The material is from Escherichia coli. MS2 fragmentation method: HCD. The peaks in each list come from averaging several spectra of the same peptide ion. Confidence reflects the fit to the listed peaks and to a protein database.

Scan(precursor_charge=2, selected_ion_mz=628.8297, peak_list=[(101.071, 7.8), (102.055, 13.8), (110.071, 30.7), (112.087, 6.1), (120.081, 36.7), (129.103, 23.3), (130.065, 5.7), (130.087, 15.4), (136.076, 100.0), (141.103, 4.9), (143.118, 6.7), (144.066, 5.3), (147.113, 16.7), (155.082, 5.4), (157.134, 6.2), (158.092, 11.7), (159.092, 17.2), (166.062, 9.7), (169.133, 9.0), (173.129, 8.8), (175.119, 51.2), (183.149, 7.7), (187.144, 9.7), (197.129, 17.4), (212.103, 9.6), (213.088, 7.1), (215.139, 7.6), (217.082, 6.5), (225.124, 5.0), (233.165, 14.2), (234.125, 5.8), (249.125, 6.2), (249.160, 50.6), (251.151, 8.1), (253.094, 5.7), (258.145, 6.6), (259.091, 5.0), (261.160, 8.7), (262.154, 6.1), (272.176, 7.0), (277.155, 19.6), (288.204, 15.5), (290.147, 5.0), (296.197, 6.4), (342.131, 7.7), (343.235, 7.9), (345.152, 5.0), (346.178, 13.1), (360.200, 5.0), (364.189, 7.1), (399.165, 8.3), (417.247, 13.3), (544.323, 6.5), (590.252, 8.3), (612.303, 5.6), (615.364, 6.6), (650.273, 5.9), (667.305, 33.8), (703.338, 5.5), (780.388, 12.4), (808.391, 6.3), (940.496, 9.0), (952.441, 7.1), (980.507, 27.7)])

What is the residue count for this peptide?
The peptide has 10 residues.

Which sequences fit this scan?
YLSLLPY[Oxidation]TDR
Confidence in the match: 99%

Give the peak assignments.
136.08 = Imm-Y; 175.12 = y1; 249.16 = a2; 667.31 = y5; 980.51 = y8; 277.16 = b2; 346.18 = b3-H2O; 780.39 = y6; 158.09 = y1-NH3; 364.19 = b3; 217.08 = internal TD; 112.09 = Imm-R-NH3; 650.27 = y5-NH3; 290.15 = y2

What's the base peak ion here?
m/z 136.076 is assigned as Imm-Y, that is, the immonium ion of tyrosine.

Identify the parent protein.
Small ribosomal subunit protein bS18 (rpsR, P0A7T7), residues 64 to 73.

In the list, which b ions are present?
b2 and b3.